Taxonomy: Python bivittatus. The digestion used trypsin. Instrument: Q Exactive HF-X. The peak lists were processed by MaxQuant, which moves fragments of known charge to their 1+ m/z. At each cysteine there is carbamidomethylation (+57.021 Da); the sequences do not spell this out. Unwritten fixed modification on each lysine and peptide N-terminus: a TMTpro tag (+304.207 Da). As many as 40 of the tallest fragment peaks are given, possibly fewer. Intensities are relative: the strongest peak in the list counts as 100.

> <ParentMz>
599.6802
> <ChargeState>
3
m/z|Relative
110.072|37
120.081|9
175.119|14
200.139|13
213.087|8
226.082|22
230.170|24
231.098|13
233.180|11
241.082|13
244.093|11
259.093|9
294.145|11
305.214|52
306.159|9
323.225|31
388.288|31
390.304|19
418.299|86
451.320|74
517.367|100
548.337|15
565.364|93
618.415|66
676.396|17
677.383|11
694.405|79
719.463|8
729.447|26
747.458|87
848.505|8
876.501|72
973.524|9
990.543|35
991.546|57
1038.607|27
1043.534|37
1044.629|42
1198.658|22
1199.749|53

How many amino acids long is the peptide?
A total of 10 residues.

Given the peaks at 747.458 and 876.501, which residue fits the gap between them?
For a gap of 129.043, the match is glutamate (E), with residue mass 129.043.

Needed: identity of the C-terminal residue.
Lysine (K).

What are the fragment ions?
y(1) +K (451.320) | y(2) +N (565.364) | y(3) +E (694.405) | b(1) +L (418.299) | b(2) +V (517.367) | b(3) +T (618.415) | b(4) +E (747.458) | b(5) +E (876.501) | b(6) +N (990.543) | y(2)-NH3 (548.337) | y(3)-H2O (676.396) | y(3)-NH3 (677.383) | b(4)-H2O (729.447) | b(6)-NH3 (973.524) | a(1) (390.304) | a(4) (719.463) | a(5) (848.505) | internal TE-H2O (213.087) | internal EN-H2O (226.082) | internal TE (231.098) | internal EE-H2O (241.082) | internal EN (244.093) | internal EE (259.093) | whole tag (305.214)

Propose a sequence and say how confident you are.
LVTEENIENK
Confidence: confident, 99%